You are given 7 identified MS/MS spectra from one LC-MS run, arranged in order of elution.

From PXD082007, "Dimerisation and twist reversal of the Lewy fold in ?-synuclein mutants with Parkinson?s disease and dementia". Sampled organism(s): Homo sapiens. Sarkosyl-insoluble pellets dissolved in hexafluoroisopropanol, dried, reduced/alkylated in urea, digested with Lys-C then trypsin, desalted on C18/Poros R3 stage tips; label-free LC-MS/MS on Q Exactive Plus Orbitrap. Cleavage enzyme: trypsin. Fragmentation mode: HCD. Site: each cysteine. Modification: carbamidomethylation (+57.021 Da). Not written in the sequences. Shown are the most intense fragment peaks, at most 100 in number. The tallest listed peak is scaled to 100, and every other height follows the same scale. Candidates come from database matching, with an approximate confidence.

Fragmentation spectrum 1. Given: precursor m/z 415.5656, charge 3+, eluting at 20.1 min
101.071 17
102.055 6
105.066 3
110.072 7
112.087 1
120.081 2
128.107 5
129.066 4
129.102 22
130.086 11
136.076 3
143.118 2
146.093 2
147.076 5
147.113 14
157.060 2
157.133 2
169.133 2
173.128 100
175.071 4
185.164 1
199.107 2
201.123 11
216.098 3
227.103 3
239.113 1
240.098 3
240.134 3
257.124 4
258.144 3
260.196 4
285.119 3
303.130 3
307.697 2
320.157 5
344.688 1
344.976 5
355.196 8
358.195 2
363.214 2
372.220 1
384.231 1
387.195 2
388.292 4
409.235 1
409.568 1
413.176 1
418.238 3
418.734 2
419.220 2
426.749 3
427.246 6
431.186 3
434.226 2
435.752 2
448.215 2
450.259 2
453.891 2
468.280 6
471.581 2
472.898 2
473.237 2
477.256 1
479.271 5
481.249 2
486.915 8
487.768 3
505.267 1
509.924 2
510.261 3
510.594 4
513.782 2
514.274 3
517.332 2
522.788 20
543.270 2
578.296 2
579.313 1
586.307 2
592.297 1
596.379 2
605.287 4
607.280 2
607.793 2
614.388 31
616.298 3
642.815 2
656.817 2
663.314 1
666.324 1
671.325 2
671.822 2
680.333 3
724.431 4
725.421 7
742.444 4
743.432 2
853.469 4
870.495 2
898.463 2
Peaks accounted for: 147.113 [y1 +K], 260.196 [y2 +I], 388.292 [y3 +K], 517.332 [y4 +E], 614.388 [y5 +P], 307.697 [y5²⁺], 742.444 [y6 +Q], 870.495 [y7 +Q], 435.752 [y7²⁺], 479.271 [y8²⁺ +S], 522.788 [y9²⁺ +S], 201.123 [b2 +SI], 129.102 [y1-H2O], 130.086 [y1-NH3], 596.379 [y5-H2O], 724.431 [y6-H2O], 725.421 [y6-NH3], 363.214 [y6-NH3²⁺], 853.469 [y7-NH3], 426.749 [y7-H2O²⁺], 427.246 [y7-NH3²⁺], 513.782 [y9-H2O²⁺], 514.274 [y9-NH3²⁺], 173.128 [a2], 147.076 [int. SS-CO], 157.060 [int. SS-H2O], 175.071 [int. SS], 199.107 [int. PE-CO], 216.098 [int. SQ], 227.103 [int. PE], 240.134 [int. EK-H2O], 257.124 [int. QQ], 258.144 [int. EK], 285.119 [int. SSQ-H2O], 303.130 [int. SSQ], 355.196 [int. PEK], 431.186 [int. SSQQ], 468.280 [int. PEKI], 101.071 [immonium Q], 102.055 [immonium E]
Assignment: SISSQQPEKIK (secure, 99%)
Formula: C53H93N15O19
Calculated monoisotopic mass: 1243.6772 Da
From protein: Protein piccolo (PCLO, Q9Y6V0)

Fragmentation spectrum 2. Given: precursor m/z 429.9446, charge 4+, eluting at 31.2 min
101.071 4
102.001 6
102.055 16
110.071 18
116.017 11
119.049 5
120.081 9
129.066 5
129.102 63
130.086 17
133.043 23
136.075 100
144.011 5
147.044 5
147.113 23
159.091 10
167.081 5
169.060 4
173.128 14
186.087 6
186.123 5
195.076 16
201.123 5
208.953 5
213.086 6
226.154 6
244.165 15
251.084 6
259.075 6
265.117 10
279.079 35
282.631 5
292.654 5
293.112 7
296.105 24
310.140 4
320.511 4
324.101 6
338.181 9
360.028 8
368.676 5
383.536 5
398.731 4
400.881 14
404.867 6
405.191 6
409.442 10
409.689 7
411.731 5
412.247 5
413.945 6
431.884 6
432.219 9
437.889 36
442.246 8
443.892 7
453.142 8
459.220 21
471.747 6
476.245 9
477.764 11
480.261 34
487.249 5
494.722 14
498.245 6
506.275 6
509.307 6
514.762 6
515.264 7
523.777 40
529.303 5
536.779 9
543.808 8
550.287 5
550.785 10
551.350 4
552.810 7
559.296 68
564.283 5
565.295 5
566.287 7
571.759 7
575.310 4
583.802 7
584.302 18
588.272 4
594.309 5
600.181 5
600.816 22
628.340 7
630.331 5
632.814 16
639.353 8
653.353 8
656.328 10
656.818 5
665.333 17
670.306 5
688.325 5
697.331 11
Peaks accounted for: 310.140 [y2 +QY], 411.731 [y6²⁺], 480.261 [y7²⁺ +H], 320.511 [y7³⁺], 523.777 [y8²⁺ +S], 559.296 [y9²⁺ +A], 632.814 [y10²⁺ +M(+15.99)], 697.331 [y11²⁺ +E], 324.101 [b2 +CY], 453.142 [b3 +E], 600.181 [b4 +M(+15.99)], 293.112 [y2-NH3], 471.747 [y7-NH3²⁺], 515.264 [y8-NH3²⁺], 550.287 [y9-H2O²⁺], 550.785 [y9-NH3²⁺], 600.816 [y10-CH4SO²⁺], 665.333 [y11-CH4SO²⁺], 688.325 [y11-H2O²⁺], 133.043 [a1], 296.105 [a2], 413.945 [precursor-CH4SO⁴⁺], 338.181 [int. SHL], 101.071 [immonium Q], 102.055 [immonium E], 110.071 [immonium H], 136.075 [immonium Y]
Assignment: CYEM(+15.99)ASHLRRSQY (secure, 99%)
Formula: C71H109N23O23S2
Calculated monoisotopic mass: 1715.7508 Da
From protein: Profilin-1 (PFN1, P07737)

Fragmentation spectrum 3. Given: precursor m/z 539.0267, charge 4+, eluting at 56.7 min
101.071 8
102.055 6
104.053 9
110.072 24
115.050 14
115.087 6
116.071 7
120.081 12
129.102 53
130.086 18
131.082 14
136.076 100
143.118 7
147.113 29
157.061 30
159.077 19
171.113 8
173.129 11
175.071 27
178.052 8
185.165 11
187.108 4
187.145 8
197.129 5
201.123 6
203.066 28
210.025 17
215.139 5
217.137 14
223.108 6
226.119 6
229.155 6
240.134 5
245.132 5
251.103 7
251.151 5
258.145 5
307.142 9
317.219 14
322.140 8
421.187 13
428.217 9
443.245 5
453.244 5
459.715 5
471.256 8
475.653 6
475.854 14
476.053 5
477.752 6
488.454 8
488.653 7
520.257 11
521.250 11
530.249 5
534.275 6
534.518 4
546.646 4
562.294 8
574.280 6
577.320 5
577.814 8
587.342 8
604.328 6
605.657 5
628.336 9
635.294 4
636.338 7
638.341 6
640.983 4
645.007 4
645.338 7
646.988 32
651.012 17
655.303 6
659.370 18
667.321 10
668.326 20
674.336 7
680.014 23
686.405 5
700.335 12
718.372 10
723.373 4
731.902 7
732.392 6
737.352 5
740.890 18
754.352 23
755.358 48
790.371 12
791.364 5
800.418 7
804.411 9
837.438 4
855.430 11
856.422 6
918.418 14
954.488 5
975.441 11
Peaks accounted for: 147.113 [y1 +K], 317.219 [y3 +GI], 604.328 [y6 +ATD], 718.372 [y7 +N], 855.430 [y8 +H], 428.217 [y8²⁺], 954.488 [y9 +V], 477.752 [y9²⁺], 577.814 [y11²⁺ +TV], 628.336 [y12²⁺ +T], 740.890 [y14²⁺ +PQ], 651.012 [y19³⁺], 203.066 [b2 +SD], 129.102 [y1-H2O], 130.086 [y1-NH3], 258.145 [y5-H2O²⁺], 655.303 [b7-H2O], 175.071 [a2], 534.518 [precursor-H2O⁴⁺], 101.071 [immonium Q], 102.055 [immonium E], 110.072 [immonium H]
Assignment: SDGGVKEPQTTVVHNATDGIK (secure, 99%)
Formula: C90H149N27O34
Calculated monoisotopic mass: 2152.0760 Da
From protein: Isoform 3 of Calcium/calmodulin-dependent protein kinase type II subunit gamma (CAMK2G, Q13555-3)
Likely interfering peptide: TGYSFVNCK/2 at m/z 538.25, with 159.077 [b2], 307.142 [y2], 322.140 [b3], 421.187 [y3], 520.257 [y4], 667.321 [y5], 754.352 [y6]

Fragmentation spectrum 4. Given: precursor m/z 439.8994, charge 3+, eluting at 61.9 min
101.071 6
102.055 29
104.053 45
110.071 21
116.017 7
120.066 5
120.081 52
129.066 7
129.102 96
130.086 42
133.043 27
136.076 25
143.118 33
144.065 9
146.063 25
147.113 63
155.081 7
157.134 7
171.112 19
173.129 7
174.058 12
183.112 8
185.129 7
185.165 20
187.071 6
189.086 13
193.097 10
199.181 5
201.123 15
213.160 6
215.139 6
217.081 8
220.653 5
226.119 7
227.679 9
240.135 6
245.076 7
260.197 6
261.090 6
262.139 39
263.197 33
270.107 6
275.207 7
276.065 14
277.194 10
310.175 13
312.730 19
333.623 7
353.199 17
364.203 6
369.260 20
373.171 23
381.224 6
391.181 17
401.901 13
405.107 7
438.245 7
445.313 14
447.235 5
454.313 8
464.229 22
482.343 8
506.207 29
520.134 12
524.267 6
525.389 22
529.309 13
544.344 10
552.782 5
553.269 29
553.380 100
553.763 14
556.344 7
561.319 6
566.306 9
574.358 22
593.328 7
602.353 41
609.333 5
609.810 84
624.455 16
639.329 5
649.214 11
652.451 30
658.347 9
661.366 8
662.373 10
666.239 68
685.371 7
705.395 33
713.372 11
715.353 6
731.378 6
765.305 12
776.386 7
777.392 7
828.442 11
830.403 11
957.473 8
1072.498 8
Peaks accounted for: 147.113 [y1 +K], 262.139 [y2 +D], 391.181 [y3 +E], 506.207 [y4 +D], 666.239 [y5 +C], 333.623 [y5²⁺], 765.305 [y6 +V], 553.269 [y9²⁺ +RIA], 609.810 [y10²⁺ +L], 213.160 [b2 +VL], 369.260 [b3 +R], 482.343 [b4 +I], 553.380 [b5 +A], 277.194 [b5²⁺], 652.451 [b6 +V], 129.102 [y1-H2O], 130.086 [y1-NH3], 373.171 [y3-H2O], 649.214 [y5-NH3], 185.165 [a2], 525.389 [a5], 624.455 [a6], 405.107 [int. CDE], 454.313 [int. LRIA], 520.134 [int. CDED], 102.055 [immonium E], 133.043 [immonium C(cam)]
Assignment: VLRIAVCDEDK (secure, 99%)
Formula: C55H96N16O19S
Calculated monoisotopic mass: 1316.6758 Da
From protein: Double C2-like domain-containing protein alpha (DOC2A, Q14183)

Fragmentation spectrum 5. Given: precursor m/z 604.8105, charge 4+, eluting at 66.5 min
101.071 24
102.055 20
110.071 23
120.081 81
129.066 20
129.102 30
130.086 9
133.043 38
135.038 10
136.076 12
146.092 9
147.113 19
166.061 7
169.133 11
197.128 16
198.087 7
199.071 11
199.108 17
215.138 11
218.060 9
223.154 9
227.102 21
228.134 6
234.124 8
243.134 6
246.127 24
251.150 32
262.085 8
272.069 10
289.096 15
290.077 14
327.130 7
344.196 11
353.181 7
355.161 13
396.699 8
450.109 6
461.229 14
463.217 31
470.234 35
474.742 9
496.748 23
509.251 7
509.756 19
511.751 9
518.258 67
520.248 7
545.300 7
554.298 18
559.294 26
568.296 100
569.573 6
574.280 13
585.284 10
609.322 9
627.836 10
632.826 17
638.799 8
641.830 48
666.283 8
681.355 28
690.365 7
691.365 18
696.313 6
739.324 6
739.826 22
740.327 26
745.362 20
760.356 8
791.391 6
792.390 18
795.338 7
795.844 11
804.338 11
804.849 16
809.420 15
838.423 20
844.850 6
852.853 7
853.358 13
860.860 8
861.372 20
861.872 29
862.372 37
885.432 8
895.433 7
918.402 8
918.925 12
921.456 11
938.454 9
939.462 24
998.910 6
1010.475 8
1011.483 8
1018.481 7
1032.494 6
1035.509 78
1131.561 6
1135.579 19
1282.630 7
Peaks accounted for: 147.113 [y1 +K], 681.355 [y6], 809.420 [y7 +Q], 938.454 [y8 +E], 1035.509 [y9 +P], 518.258 [y9²⁺], 251.150 [b2 +LH], 838.423 [b8], 939.462 [b9 +T], 470.234 [b9²⁺], 1135.579 [b11 +PV], 568.296 [b11²⁺], 641.830 [b12²⁺ +F], 691.365 [b13²⁺ +V], 129.102 [y1-H2O], 130.086 [y1-NH3], 792.390 [y7-NH3], 396.699 [y7-NH3²⁺], 1018.481 [y9-NH3], 509.251 [y9-H2O²⁺], 921.456 [b9-H2O], 461.229 [b9-H2O²⁺], 509.756 [b10-H2O²⁺], 559.294 [b11-H2O²⁺], 632.826 [b12-H2O²⁺], 223.154 [a2], 129.066 [int. AG], 169.133 [int. PV-CO], 197.128 [int. PV], 199.108 [int. TP], 227.102 [int. PE], 344.196 [int. PVF], 355.161 [int. PEQ], 101.071 [immonium Q], 102.055 [immonium E], 110.071 [immonium H], 120.081 [immonium F], 136.076 [immonium Y]
Assignment: LHTDRSAGTPVFVPEQGGYKEK (probable, 90%)
Formula: C107H166N30O34
Calculated monoisotopic mass: 2415.2183 Da
From protein: TNF receptor-associated factor 3 (TRAF3, Q13114)

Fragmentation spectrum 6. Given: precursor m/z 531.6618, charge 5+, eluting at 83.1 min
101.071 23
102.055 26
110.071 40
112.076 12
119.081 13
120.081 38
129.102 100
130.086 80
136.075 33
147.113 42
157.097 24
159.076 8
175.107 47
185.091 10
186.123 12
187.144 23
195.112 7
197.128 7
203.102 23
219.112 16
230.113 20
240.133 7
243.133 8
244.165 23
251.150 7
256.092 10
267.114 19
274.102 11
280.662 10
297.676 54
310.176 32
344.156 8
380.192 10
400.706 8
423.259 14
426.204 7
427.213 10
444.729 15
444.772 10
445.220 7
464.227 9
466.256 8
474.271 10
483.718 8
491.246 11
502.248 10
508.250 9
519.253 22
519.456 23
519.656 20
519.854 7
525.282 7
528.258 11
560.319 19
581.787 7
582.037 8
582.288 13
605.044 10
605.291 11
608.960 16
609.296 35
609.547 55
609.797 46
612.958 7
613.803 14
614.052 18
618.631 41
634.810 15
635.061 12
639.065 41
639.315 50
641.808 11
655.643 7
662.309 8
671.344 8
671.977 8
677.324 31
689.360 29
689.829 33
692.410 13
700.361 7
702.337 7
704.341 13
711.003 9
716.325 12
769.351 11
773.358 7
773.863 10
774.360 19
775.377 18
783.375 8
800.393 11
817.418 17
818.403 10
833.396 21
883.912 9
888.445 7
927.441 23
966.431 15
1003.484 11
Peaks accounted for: 147.113 [y1 +K], 310.176 [y2 +Y], 423.259 [y3 +I], 560.319 [y4 +H], 280.662 [y4²⁺], 689.360 [y5 +E], 817.418 [y6 +Q], 888.445 [y7 +A], 444.729 [y7²⁺], 1003.484 [y8 +D], 502.248 [y8²⁺], 927.441 [y15²⁺], 618.631 [y15³⁺], 704.341 [y17³⁺ +KE], 775.377 [y19³⁺ +NV], 491.246 [y20⁵⁺ +Q], 203.102 [b2 +TT], 883.912 [b15²⁺], 129.102 [y1-H2O], 130.086 [y1-NH3], 671.344 [y5-H2O], 800.393 [y6-NH3], 185.091 [b2-H2O], 175.107 [a2], 528.258 [precursor-NH3⁵⁺], 344.156 [int. TQN], 380.192 [int. EHI], 508.250 [int. QEHI], 101.071 [immonium Q], 102.055 [immonium E], 110.071 [immonium H], 120.081 [immonium F], 136.075 [immonium Y]
Assignment: TTQNVKEPGRYTFEDAQEHIYK (secure, 99%)
Formula: C117H176N32O39
Calculated monoisotopic mass: 2653.2772 Da
From protein: Regulator of G-protein signaling 7 (RGS7, P49802)

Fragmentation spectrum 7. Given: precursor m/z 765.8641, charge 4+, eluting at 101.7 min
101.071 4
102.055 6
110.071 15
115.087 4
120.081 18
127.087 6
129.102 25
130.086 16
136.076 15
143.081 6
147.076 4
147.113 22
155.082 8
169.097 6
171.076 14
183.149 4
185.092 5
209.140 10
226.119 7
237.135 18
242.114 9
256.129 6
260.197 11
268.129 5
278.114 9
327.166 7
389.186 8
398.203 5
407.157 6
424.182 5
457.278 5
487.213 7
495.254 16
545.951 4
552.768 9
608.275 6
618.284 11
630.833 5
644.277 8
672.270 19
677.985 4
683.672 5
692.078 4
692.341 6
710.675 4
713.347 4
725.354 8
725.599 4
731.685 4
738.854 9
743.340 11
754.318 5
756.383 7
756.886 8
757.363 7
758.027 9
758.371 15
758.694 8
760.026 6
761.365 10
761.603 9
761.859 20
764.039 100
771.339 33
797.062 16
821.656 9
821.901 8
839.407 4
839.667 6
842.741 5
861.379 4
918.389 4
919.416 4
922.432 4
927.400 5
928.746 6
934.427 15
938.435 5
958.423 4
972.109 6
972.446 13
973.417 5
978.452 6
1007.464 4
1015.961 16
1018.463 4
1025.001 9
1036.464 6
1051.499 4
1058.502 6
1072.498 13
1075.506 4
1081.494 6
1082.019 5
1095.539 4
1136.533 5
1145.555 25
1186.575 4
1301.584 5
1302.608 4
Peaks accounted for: 147.113 [y1 +K], 260.197 [y2 +L], 495.254 [y8²⁺], 552.768 [y9²⁺ +D], 738.854 [y13²⁺], 1025.001 [y18²⁺], 683.672 [y18³⁺], 731.685 [y20³⁺ +GS], 1145.555 [y21²⁺ +P], 764.039 [y21³⁺], 797.062 [y22³⁺ +V], 842.741 [y23³⁺ +H], 278.114 [b2 +YN], 407.157 [b3 +E], 672.270 [b5 +QH], 771.339 [b6 +V], 1036.464 [b19²⁺], 934.427 [b25³⁺], 972.109 [b26³⁺ +L], 129.102 [y1-H2O], 130.086 [y1-NH3], 1136.533 [y21-H2O²⁺], 1186.575 [y22-NH3²⁺], 754.318 [b6-NH3], 644.277 [a5], 761.365 [precursor-H2O⁴⁺], 761.603 [precursor-NH3⁴⁺], 127.087 [int. PG-CO], 155.082 [int. PG], 185.092 [int. SP], 209.140 [int. HV-CO], 237.135 [int. HV], 242.114 [int. PGS], 101.071 [immonium Q], 102.055 [immonium E], 110.071 [immonium H], 120.081 [immonium F], 136.076 [immonium Y], 761.859 [precursor-NH3⁴⁺ isotope], 972.446 [b26³⁺ isotope]
Assignment: YNEQHVPGSPFTARVTGDDSMRMSHLK (probable, 90%)
Formula: C130H202N40O42S2
Calculated monoisotopic mass: 3059.4342 Da
From protein: Filamin-A (FLNA, P21333)